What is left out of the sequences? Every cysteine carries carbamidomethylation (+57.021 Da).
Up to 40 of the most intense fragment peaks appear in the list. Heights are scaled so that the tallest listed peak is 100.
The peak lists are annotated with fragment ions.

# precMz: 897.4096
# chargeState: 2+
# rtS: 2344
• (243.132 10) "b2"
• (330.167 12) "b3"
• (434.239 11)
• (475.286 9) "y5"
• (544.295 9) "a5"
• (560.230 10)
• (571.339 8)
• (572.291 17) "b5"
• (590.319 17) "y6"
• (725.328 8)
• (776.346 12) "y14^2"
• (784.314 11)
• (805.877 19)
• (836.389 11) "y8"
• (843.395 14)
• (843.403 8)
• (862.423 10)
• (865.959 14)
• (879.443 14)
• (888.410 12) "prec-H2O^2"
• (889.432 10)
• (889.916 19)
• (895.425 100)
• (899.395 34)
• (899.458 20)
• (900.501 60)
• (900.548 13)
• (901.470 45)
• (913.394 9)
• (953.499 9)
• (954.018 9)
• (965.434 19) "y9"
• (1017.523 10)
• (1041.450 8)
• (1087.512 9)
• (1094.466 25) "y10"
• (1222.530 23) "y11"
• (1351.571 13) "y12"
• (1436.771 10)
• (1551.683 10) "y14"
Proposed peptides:
#1 LESLEQEEDMDASVAK - 99%
Mods: none
Molecular formula: C73H120N18O32S
Calculated mass: 1792.8037 Da
Precursor error: +0.5 ppm
Bonds covered: 9 of 15
Neutral mass: 1792.805 Da
Residues the ladder does not order: L1-E2, D9-M10, A12-K16

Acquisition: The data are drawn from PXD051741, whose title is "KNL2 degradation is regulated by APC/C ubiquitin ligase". Organism(s): Arabidopsis thaliana. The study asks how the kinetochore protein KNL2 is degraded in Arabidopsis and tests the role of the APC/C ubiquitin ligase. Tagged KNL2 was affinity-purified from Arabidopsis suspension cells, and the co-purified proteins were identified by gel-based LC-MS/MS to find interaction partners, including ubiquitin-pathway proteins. Sample conditions: extract: IgG bead affinity purification, in-gel tryptic digest. Digestion: trypsin. Recorded on maXis.